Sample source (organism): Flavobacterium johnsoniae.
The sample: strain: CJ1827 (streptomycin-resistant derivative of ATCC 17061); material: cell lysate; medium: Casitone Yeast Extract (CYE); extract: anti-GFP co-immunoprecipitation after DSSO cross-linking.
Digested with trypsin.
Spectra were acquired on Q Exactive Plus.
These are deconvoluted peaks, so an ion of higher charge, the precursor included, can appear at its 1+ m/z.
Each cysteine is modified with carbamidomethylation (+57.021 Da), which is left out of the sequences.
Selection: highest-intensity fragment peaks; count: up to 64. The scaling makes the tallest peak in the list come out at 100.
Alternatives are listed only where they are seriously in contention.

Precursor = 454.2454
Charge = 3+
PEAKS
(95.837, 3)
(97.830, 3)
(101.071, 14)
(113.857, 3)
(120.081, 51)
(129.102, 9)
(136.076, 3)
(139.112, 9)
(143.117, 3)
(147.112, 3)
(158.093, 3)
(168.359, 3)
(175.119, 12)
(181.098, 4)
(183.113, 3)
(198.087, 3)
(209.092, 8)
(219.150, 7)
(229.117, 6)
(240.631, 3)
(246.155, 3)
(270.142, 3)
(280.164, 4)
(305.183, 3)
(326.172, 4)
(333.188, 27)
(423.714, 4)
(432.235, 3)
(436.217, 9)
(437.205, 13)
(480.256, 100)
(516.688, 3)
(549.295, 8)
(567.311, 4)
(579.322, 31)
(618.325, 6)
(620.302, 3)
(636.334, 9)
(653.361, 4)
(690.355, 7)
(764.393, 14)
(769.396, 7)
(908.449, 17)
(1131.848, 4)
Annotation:
  175.12 y1 +R
  246.16 y2 +A
  333.19 y3 +S
  480.26 y4 +F
  240.63 y4(2+)
  579.32 y5 +V
  567.31 b5
  158.09 y1-NH3
  690.36 y6-NH3
  209.09 b2-NH3
  436.22 b4-H2O
  437.21 b4-NH3
  549.30 b5-H2O
  636.33 b6-H2O
  764.39 b7-H2O
  101.07 a1
  229.12 internal-VE
  326.17 internal-PVE
  120.08 F immonium
Suggested sequence: QPVELSQVFSAR
Match confidence: almost certain
Modified residues: none | Formula: C60H97N17O19 | Mass error: -0.2 ppm | From protein: Aminopeptidase (SAMN05444388_101787, A0A1M6Q3V5) | Location: 85-96 | Taxon: Flavobacterium johnsoniae | Observed mass: 1359.714 Da | Residues whose order the peaks leave open: Q1-L5, S6-Q7